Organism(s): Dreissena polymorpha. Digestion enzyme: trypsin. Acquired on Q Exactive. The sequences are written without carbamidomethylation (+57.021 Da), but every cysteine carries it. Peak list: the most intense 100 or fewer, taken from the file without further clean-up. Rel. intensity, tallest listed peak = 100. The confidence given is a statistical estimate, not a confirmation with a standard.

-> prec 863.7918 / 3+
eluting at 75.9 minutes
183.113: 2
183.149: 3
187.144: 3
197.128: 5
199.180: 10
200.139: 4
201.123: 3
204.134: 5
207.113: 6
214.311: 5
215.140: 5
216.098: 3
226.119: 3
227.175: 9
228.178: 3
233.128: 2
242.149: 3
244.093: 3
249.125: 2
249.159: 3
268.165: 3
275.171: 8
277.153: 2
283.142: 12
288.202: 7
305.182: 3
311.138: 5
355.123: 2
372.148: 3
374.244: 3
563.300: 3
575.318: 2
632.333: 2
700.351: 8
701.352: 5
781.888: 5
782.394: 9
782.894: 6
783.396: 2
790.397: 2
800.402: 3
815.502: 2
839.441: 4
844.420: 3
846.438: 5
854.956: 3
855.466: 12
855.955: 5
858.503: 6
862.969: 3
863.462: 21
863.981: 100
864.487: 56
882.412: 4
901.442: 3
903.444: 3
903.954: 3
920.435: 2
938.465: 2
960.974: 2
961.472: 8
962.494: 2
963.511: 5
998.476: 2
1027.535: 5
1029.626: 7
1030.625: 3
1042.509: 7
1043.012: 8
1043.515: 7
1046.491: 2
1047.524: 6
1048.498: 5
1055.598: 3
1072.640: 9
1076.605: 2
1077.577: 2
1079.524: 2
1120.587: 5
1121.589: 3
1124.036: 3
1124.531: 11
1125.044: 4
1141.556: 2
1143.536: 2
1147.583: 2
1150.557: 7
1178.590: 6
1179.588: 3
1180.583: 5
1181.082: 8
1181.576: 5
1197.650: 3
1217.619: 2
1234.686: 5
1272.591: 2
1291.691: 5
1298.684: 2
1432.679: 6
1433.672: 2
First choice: LQVEHPITEMITGIDIVHQM[Oxidation]LR
Reliability: 0.90
Not ruled out: none found
Theoretical neutral mass: 2588.3455 Da
Precursor error: +3.1 ppm
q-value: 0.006
Protein: Propionyl-CoA carboxylase alpha chain, mitochondrial (DPMN_138067, A0A9D4JEA1)
Residues: 325-346
Precursor neutral mass: 2588.354 Da
Stretches of unproven order: L1-Q2, V3-M10, G13-I14, I16-V17, Q19-M20, L21-R22
Identified fragments: 242.15 [b2], 288.20 [y2], 563.30 [y4], 700.35 [y5], 701.35 [y5 13C], 782.39 [y6-NH3], 783.40 [y6-NH3 13C], 839.44 [b15²⁺], 1027.54 [y8], 1178.59 [b10], 1179.59 [b10 13C], 1197.65 [y10], 1291.69 [b11], 1298.68 [y11]